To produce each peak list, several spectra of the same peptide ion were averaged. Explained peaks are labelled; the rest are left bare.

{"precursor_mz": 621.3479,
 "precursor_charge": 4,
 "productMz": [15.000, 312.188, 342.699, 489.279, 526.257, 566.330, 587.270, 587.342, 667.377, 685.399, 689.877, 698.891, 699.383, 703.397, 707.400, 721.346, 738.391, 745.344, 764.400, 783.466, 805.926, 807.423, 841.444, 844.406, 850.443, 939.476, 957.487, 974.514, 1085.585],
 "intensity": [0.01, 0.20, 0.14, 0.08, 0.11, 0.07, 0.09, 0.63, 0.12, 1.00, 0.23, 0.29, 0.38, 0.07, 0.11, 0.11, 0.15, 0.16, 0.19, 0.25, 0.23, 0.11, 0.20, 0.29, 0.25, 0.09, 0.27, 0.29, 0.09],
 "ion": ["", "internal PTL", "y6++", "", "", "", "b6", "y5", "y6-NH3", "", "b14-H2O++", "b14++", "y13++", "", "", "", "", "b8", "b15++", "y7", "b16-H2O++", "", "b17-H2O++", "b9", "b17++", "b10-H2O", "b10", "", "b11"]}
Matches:
1. KGTQGDASVLKPTLMTAVPAILDR (probable)
Chemical formula: C108H188N30O34S | Backbone bonds with an ion: 10 of 23

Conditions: Species: Zea mays. Fragmentation type: CID.